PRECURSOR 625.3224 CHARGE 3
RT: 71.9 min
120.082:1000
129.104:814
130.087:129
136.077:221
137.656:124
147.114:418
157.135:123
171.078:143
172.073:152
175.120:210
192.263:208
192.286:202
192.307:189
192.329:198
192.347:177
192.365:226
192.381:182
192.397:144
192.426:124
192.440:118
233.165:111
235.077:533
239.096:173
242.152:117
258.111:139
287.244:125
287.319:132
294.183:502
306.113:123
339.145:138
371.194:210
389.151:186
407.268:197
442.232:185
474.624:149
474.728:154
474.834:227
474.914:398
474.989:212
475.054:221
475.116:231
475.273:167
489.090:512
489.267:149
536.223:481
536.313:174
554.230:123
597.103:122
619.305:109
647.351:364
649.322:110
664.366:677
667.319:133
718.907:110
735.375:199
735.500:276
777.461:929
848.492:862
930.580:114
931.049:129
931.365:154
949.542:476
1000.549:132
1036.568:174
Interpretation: M[Oxidation]SATFIGNSTAIQELFK
P(correct): 0.65
Also possible: M[Dioxidation]AATFIGNSTAIQELFK - 0.15; M[Oxidation]ASTFIGNSTAIQELFK - 0.05; MSSTFIGNSTAIQELFK - 0.05
More than one peptide fits the precursor and some of the fragments.
Precursor neutral mass: 1872.945 Da
Peak identities under the best match:
120.082:1000 "immonium F"
129.104:814 "y1-H2O+"
130.087:129 "y1-NH3+"
136.077:221 "?"
137.656:124 "?"
147.114:418 "y1+"
157.135:123 "?"
171.078:143 "b2-CH4SO+"
172.073:152 "internal GN"
175.120:210 "?"
192.263:208 "?"
192.286:202 "?"
192.307:189 "?"
192.329:198 "?"
192.347:177 "?"
192.365:226 "?"
192.381:182 "?"
192.397:144 "?"
192.426:124 "?"
192.440:118 "?"
233.165:111 "?"
235.077:533 "b2+"
239.096:173 "?"
242.152:117 "internal IQ"
258.111:139 "internal QE"
287.244:125 "?"
287.319:132 "?"
294.183:502 "y2+"
306.113:123 "b3+"
339.145:138 "?"
371.194:210 "internal IQE"
389.151:186 "b4-H2O+"
407.268:197 "y3+"
442.232:185 "internal AIQE"
474.624:149 "?"
474.728:154 "?"
474.834:227 "?"
474.914:398 "?"
474.989:212 "?"
475.054:221 "?"
475.116:231 "?"
475.273:167 "y8++"
489.090:512 "?"
489.267:149 "?"
536.223:481 "b5-H2O+"
536.313:174 "y4+"
554.230:123 "b5+"
597.103:122 "?"
619.305:109 "?"
647.351:364 "y5-NH3+"
649.322:110 "?"
664.366:677 "y5+"
667.319:133 "b6+"
718.907:110 "?"
735.375:199 "?"
735.500:276 "?"
777.461:929 "y6+"
848.492:862 "y7+"
930.580:114 "?"
931.049:129 "?"
931.365:154 "?"
949.542:476 "y8+"
1000.549:132 "?"
1036.568:174 "y9+"

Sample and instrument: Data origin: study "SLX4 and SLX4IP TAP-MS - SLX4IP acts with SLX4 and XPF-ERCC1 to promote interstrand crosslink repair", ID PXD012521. The biological source of the sample is Homo sapiens. Conditions of this sample: strain: HEK293T; material: cells; genotype: stable expression of C-terminal SFB-tagged SLX4IP; treatment: mitomycin C; dose: 100 ng/ml; time: 24 h; extract: tandem affinity purification (streptavidin and S-protein beads). The digesting enzyme was trypsin. Setup: Q Exactive, HCD.